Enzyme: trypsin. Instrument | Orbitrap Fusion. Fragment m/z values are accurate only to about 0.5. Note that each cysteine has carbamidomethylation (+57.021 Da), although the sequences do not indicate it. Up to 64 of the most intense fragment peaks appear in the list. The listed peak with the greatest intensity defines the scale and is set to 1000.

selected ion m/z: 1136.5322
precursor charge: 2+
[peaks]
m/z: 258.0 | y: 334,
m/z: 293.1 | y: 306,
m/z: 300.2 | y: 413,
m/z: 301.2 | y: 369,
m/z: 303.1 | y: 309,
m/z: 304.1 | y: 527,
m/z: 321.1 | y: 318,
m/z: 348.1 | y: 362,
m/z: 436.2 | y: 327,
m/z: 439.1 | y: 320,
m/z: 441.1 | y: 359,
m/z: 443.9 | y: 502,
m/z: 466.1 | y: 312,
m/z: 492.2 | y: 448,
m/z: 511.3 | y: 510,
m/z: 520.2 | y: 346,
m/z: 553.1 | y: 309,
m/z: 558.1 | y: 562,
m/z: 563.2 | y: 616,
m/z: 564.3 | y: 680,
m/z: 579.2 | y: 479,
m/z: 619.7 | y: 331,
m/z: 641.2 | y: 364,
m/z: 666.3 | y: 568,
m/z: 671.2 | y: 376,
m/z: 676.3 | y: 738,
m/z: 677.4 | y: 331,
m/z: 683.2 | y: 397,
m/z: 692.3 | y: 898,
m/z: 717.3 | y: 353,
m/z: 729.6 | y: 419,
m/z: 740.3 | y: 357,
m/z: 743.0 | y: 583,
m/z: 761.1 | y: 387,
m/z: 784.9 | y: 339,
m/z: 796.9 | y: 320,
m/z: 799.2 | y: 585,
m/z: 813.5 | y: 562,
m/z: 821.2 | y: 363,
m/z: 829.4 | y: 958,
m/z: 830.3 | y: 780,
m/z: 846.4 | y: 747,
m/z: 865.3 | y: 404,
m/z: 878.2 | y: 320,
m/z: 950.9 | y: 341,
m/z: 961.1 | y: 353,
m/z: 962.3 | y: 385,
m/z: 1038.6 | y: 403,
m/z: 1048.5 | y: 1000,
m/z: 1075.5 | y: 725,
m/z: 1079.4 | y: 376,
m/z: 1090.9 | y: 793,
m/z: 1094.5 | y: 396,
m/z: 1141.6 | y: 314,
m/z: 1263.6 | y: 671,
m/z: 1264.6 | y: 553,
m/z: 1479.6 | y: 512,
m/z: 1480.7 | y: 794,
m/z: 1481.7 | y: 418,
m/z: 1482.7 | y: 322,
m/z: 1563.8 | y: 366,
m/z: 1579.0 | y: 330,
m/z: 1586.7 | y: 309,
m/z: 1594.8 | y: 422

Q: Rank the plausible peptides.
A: VAEYCGISESQMAGLLATSER
Match confidence: 99%

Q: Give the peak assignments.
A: y10+ at 1048.5 | y8+ at 846.4 | y6+ at 676.3 | y12+ at 1263.6 | y5+ at 563.2 | y12+ 13C at 1264.6 | y2+ at 304.1 | y14+ at 1479.6 | y4+ at 492.2 | b3+ at 300.2 | y14++ at 740.3 | y6+ 13C at 677.4 | y15++ at 796.9

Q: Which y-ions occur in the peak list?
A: y2, y4, y5, y6, y8, y10, y12, y14 and y15.

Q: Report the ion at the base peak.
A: The signal at m/z 1048.5 is annotated y10+: the last 10 residues (MAGLLATSER), charge 1+.

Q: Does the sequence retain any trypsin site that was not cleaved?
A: Missed sites: 0.